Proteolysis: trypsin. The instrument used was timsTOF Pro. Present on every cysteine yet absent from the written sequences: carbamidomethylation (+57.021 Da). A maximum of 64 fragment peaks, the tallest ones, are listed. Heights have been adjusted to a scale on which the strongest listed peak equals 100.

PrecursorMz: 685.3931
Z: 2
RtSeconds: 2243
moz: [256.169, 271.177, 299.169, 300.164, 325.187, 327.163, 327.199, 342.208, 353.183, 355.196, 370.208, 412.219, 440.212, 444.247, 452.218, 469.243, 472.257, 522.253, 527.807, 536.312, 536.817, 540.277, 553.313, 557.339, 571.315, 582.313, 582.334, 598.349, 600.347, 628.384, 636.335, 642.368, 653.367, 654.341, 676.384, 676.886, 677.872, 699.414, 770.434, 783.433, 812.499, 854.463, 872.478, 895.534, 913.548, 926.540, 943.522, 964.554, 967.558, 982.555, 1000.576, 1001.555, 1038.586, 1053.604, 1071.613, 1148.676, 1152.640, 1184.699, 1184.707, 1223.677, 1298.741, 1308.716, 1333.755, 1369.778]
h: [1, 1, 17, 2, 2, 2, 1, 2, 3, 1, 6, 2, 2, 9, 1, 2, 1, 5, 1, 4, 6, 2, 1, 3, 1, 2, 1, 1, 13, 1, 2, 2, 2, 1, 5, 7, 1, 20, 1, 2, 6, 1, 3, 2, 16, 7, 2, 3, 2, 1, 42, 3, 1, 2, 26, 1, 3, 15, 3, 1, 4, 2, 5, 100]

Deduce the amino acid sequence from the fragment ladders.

From precursor m/z 685.3931 and charge 2+, the neutral mass comes to 1368.772 Da.

y series (read from the C-terminus; start 19.018, water plus a proton):
y ion 444.247: +425.229 = a gap (residues unknown)
y ion 600.347: +156.100 = R
y ion 699.414: +99.067 = V
y ion 812.499: +113.085 = L/I
y ion 913.548: +101.049 = T
y ion 1000.576: +87.028 = S
y ion 1071.613: +71.037 = A
y ion 1184.699: +113.086 = L/I
y ion 1298.741: +114.042 = N
Final y -> MH+: 71.04 = A

b ions, from the N-terminus, starting at a proton (1.007):
b ion 299.169: +298.162 = a gap (residues unknown)
b ion 370.208: +71.039 = A
b ion 770.434: +400.226 = a gap (residues unknown)
b ion 926.540: +156.106 = R
b ion 1152.640: +226.100 = perhaps E + P (order unknown)
b ion 1223.677: +71.037 = A
Final b -> MH+ less water: 128.09 = K

These singly charged ions give only part of the sequence: ANLASTLVR[226.100]AK. L = Leu or Ile.

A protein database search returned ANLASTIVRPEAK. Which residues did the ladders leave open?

- PE: calculated 226.095, observed 226.100
The peptide's calculated mass is 1368.773 Da.

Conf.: very strong
Peak annotations: a3 = 271.177 | b3 = 299.169 | b4-NH3 = 353.183 | b4 = 370.208 | b5-NH3 = 440.212 | y4 = 444.247 | y10++ = 536.312 | y10++ isotope = 536.817 | b6-H2O = 540.277 | y5-H2O = 582.334 | y5 = 600.347 | b7-H2O = 653.367 | b7-NH3 = 654.341 | prec-H2O++ = 676.384 | prec-NH3++ = 676.886 | y6 = 699.414 | b8 = 770.434 | y7 = 812.499 | y8-H2O = 895.534 | y8 = 913.548 | b9 = 926.540 | y9 = 1000.576 | y10-H2O = 1053.604 | y10 = 1071.613 | b11 = 1152.640 | y11 = 1184.699 | b12 = 1223.677 | y12 = 1298.741 | prec = 1369.778